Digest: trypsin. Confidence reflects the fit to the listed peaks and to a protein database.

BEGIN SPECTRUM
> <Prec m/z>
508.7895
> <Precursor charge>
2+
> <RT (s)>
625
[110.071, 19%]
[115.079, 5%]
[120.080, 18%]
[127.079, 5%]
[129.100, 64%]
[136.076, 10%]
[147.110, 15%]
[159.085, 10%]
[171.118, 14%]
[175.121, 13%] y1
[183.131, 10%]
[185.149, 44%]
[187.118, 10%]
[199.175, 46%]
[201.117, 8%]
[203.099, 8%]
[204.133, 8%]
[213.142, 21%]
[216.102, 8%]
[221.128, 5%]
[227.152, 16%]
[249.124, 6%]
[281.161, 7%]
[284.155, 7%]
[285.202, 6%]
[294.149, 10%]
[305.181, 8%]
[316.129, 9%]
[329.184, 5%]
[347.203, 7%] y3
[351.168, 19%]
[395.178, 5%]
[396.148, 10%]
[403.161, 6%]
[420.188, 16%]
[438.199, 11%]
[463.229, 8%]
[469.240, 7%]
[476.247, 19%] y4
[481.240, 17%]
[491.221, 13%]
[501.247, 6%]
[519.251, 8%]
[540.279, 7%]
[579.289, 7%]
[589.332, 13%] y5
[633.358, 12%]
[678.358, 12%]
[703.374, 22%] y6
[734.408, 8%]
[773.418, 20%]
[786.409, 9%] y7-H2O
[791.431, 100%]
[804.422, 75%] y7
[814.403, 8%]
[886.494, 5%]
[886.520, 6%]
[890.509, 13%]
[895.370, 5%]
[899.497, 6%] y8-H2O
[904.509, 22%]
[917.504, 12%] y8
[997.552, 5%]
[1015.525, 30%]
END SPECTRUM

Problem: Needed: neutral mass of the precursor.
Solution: The expression (m/z − 1.00728) × 2 evaluates to 1015.564 Da.

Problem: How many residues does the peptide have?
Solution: Residues: 9.

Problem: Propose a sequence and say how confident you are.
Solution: VLTNIETAR
Posterior probability: 99%

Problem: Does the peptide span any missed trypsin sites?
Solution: There are none.

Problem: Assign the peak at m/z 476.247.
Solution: That peak, m/z 476.247, is y4: the last 4 residues (ETAR), charge 1+.

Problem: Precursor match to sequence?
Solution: The computed m/z is 508.7904; the error is therefore -1.7 ppm.

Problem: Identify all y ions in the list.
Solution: y1, y3, y4, y5, y6, y7 and y8.